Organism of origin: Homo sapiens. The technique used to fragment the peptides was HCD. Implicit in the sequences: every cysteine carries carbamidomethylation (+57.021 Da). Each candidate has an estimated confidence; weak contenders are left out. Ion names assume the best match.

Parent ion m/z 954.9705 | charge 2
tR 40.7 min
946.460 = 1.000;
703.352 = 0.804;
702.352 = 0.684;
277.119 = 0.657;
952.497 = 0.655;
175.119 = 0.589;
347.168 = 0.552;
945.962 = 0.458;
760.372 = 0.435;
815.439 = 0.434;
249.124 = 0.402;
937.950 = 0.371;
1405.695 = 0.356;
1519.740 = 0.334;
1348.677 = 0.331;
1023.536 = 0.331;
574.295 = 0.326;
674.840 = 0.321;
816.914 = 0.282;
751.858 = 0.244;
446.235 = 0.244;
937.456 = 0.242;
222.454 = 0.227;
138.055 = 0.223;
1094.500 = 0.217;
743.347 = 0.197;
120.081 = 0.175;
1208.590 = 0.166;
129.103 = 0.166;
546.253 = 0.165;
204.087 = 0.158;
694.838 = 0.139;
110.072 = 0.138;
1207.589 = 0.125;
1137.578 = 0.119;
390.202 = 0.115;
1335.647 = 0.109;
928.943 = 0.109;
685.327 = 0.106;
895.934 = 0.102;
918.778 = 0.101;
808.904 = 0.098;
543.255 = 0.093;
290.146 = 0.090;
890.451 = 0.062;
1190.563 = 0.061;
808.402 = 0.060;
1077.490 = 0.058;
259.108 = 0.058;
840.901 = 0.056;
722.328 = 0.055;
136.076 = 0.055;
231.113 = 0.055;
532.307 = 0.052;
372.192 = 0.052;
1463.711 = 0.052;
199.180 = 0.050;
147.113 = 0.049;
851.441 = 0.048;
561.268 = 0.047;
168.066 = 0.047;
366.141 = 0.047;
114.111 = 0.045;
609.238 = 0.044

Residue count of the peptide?
17 residues long.

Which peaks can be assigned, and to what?
ion	m/z
parent-NH3²⁺	946.460
y13²⁺	703.352
y6	702.352
b2	277.119
y8	952.497
y1	175.119
y3	347.168
parent-H2O²⁺	945.962
y14²⁺	760.372
y7	815.439
a2	249.124
y13	1405.695
y14	1519.740
y12	1348.677
y9	1023.536
y5	574.295
y12²⁺	674.840
y15²⁺	816.914
y14-NH3²⁺	751.858
y4	446.235
b10	1094.500
F immonium	120.081
b11 isotope	1208.590
y13-NH3²⁺	694.838
H immonium	110.072
b11	1207.589
y10	1137.578
b3	390.202
b12	1335.647
y6-NH3	685.327
y15-NH3²⁺ isotope	808.904
b5-H2O	543.255
y2	290.146
y16²⁺	890.451
b11-NH3	1190.563
y15-NH3²⁺	808.402
b2-H2O	259.108
b3-H2O	372.192
b13	1463.711
b5	561.268

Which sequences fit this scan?
EFINGPNNAHIQQVGDR
Estimated confidence: confident
Alternatives: none

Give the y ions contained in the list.
y1, y2, y3, y4, y5, y6, y7, y8, y9, y10, y12, y13, y14, y15 and y16.

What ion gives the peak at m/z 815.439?
At m/z 815.439: y7, corresponding to the last 7 residues (IQQVGDR), charge 1+.

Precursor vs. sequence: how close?
The calculated m/z is 954.9692, so the error is +1.4 ppm.